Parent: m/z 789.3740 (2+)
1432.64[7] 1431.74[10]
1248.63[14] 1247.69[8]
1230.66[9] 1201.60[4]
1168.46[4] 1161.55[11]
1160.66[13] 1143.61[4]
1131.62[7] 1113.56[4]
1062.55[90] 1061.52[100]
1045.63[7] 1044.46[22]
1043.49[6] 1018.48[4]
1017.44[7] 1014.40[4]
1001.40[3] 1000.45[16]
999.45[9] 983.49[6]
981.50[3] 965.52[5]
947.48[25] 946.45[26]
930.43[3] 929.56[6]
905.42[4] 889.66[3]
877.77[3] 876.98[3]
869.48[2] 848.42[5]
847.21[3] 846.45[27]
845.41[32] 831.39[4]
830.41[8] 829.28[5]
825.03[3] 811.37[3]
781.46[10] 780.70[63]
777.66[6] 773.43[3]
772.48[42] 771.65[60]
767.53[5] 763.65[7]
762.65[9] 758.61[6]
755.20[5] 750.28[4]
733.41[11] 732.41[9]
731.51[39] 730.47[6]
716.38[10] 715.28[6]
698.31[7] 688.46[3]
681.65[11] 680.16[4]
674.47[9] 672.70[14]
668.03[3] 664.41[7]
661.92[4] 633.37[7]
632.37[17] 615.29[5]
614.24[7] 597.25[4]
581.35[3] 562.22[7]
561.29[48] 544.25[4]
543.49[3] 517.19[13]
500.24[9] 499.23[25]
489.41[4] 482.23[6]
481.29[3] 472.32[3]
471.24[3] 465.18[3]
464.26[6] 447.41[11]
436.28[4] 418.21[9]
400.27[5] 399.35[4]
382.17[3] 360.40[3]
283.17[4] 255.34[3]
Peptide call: TDNSVDTNGINSNVK, 99%
Mods: none | Molecular formula: C62H104N20O28 | Precursor mass error: +0.4 ppm | Share of listed intensity explained: 58% | Bond coverage: 12 of 14 | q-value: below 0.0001 | Order not shown by the fragments: T1-D2, N13-V14
Peak assignments: 360.40 -> y3, 400.27 -> b4-H2O, 418.21 -> b4, 447.41 -> y4, 489.41 -> a5, 499.23 -> b5-H2O, 517.19 -> b5, 544.25 -> y5-NH3, 561.29 -> y5, 562.22 -> y5 iso1, 614.24 -> b6-H2O, 632.37 -> b6, 633.37 -> b6 iso1, 674.47 -> y6, 681.65 -> y13 2+, 715.28 -> b7-H2O, 716.38 -> b7-NH3, 731.51 -> y7, 732.41 -> y7 iso1, 733.41 -> b7, 780.70 -> precursor-H2O 2+, 829.28 -> b8-H2O, 830.41 -> b8-NH3, 831.39 -> b8-NH3 iso1, 845.41 -> y8, 929.56 -> y9-NH3, 930.43 -> y9-NH3 iso1, 946.45 -> y9, 999.45 -> b10-H2O, 1000.45 -> b10-NH3, 1001.40 -> b10-NH3 iso1, 1017.44 -> b10, 1018.48 -> b10 iso1, 1043.49 -> y10-H2O, 1044.46 -> y10-NH3, 1045.63 -> y10-NH3 iso1, 1061.52 -> y10, 1113.56 -> b11-H2O, 1131.62 -> b11, 1143.61 -> y11-NH3, 1160.66 -> y11, 1161.55 -> y11 iso1, 1201.60 -> b12-NH3, 1230.66 -> y12-NH3, 1247.69 -> y12, 1431.74 -> b14, 1432.64 -> b14 iso1

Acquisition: Species listed for the study: Bathymodiolus thermophilus and Bathymodiolus azoricus. Recorded for this sample: material: gill tissue. For digestion, trypsin was used. Fragments were measured at unit resolution, so match them within 0.5 m/z.